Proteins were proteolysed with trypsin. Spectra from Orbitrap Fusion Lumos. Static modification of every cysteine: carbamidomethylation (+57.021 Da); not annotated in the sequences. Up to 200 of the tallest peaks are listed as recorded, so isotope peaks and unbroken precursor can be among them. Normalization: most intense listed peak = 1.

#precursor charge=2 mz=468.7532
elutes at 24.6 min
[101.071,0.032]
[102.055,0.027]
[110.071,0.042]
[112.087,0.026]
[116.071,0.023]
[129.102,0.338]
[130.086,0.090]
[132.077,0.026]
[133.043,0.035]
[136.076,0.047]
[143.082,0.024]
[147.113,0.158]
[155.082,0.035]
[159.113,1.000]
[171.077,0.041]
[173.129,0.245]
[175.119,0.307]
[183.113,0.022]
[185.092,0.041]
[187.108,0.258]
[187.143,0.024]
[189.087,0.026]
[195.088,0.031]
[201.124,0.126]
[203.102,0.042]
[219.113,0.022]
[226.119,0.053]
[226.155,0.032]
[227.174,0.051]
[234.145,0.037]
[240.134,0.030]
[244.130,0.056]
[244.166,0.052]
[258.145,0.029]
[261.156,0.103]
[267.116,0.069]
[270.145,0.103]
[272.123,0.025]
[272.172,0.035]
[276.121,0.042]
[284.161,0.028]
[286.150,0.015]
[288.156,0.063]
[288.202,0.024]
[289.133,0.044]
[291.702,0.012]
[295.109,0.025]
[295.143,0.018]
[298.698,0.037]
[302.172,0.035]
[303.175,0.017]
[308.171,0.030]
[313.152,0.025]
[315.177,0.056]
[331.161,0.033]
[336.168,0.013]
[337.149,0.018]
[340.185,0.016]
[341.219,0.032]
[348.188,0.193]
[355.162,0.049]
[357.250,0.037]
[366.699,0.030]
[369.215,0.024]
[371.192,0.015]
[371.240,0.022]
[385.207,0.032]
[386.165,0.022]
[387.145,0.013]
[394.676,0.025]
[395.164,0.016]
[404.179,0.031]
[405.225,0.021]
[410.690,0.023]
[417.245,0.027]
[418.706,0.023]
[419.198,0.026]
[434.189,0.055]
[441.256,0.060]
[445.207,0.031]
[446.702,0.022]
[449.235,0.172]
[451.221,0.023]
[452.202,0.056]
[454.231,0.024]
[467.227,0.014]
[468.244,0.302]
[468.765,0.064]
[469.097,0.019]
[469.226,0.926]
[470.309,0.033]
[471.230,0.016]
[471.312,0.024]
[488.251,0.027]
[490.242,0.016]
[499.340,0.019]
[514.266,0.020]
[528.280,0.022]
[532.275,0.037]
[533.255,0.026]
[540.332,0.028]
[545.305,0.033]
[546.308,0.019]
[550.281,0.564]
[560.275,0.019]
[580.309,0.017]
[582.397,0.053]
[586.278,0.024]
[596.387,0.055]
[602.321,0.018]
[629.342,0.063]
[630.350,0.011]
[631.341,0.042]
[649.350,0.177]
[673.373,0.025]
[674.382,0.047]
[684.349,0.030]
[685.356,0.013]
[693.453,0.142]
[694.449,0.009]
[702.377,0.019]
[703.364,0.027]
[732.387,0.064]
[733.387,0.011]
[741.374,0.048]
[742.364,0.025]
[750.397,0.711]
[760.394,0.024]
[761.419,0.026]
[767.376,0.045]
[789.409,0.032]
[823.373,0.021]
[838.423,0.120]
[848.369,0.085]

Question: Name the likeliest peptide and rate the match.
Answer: SVTVTTSNK (prob. 0.99)

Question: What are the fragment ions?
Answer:
ion	m/z
y1	147.11
y2	261.16
y3	348.19
y4	449.24
y5	550.28
y6	649.35
y7	750.40
b2	187.11
b3	288.16
y1-H2O	129.10
y1-NH3	130.09
y2-NH3	244.13
y3-NH3	331.16
y5-H2O	532.28
y5-NH3	533.26
y6-H2O	631.34
y7-H2O	732.39
y7-H2O^2+	366.70
b3-H2O	270.15
b4-H2O	369.22
a2	159.11
int(TS-H2O)	171.08
int(VT-CO)	173.13
int(VT-H2O)	183.11
int(TT-H2O)	185.09
int(TS)	189.09
int(VT)	201.12
int(TT)	203.10
int(TVT-H2O)	284.16
int(TVT)	302.17
int(TTSN)	404.18
int(TVT) M+1	303.18
y7-H2O M+1	733.39

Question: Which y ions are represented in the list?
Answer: y1, y2, y3, y4, y5, y6 and y7.

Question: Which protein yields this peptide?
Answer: Lipid transport open beta-sheet domain-containing protein (g.13699, A0A1B6FV80, Cuerna arida), residues 150 to 158.